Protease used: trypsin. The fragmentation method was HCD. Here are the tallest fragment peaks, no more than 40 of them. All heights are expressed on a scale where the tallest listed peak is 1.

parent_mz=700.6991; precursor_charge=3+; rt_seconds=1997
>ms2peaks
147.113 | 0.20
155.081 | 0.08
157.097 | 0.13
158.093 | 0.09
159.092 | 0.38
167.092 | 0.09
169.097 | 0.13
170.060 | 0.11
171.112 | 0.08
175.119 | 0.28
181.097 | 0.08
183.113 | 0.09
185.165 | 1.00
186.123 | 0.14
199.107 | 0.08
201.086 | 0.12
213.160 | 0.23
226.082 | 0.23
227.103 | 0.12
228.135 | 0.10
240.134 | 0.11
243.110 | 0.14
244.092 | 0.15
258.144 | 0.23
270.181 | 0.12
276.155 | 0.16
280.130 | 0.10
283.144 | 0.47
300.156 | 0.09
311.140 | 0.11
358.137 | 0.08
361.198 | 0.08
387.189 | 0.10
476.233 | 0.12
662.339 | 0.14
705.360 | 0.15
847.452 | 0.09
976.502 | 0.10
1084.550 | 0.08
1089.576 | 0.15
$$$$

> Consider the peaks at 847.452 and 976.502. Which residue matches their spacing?
Measured gap 129.050 versus residue mass 129.043: a match to glutamate (E).

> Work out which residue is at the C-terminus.
Lysine (K)

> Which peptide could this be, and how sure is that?
* IVGAENQDAILEK(cam)SVAEEK, probability 0.90

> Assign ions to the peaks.
147.113	y1
157.097	internal VG
171.112	internal VA
185.165	a2
201.086	internal AE
213.160	b2
226.082	internal EN-H2O
228.135	internal VGA
243.110	internal NQ
244.092	internal EN
258.144	y2-H2O
270.181	b3
276.155	y2
300.156	internal DAI
358.137	internal NQD
387.189	y3-H2O
476.233	y4
662.339	y6
847.452	y7
976.502	y8
1089.576	y9

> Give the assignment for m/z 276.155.
m/z 276.155 is y2: the last 2 residues (EK), charge 1+.

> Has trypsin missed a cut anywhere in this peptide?
No missed cleavages.

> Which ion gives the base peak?
What appears at m/z 185.165 is a2, namely the first 2 residues (IV), charge 1+, minus CO.

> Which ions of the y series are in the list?
y1, y2, y4, y6, y7, y8 and y9.